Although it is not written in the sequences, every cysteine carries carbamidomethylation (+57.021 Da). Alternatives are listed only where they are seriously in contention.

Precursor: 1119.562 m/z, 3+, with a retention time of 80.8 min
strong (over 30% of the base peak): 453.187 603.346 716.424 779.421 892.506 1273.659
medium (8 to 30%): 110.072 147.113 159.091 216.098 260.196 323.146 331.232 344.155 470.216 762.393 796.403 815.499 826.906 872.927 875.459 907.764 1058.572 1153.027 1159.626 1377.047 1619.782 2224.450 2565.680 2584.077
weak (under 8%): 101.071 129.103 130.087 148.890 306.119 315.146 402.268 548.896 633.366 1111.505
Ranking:
* QGHFPLVIWQTGSGTQTNMNTNEVISNAAIK (0.99)
Modified residues: none
Molecular formula: C146H230N42O47S
Calculated monoisotopic mass: 3355.6619 Da
Matched intensity: 85%
Cleavages seen: 15 of 30
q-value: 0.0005
Neutral mass: 3355.664 Da
Residues whose order the peaks leave open: Q1-H3, P5-V7, W9-Q16, T17-M19, N22-E23, S26-N27
Peak assignments: y(1) +K 147.113, y(2) +I 260.196, y(3) +A 331.232, y(4) +A 402.268, y(6) +SN 603.346, y(7) +I 716.424, y(8) +V 815.499, y(10) +NE 1058.572, y(11) +T 1159.626, y(12) +N 1273.659, y(15) +TNM 1619.782, b(3) +QGH 323.146, b(4) +F 470.216, b(7) +PLV 779.421, b(8) +I 892.506, y(1)-H2O 129.103, y(1)-NH3 130.087, b(3)-NH3 306.119, b(4)-NH3 453.187, b(7)-NH3 762.393, b(15)-H2O^2+ 796.403, a(1) 101.071, int(TN) 216.098, int(WQ) 315.146, int(QTN) 344.155, Imm-H 110.072, Imm-W 159.091

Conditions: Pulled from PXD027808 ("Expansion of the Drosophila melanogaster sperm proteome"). Sample: Drosophila melanogaster. Proteomic analysis of sperm isolated from seminal vesicles of Drosophila melanogaster males to expand the sperm proteome. Sperm came from 7-day-old virgin and mated males, about 300 males pooled per replicate, with two biological replicates per condition planned. Sample conditions: strain: w1118; material: sperm from seminal vesicles; time: 7 days old; medium: cornmeal medium. The proteins underwent trypsin digestion. For these measurements the instrument was Q Exactive.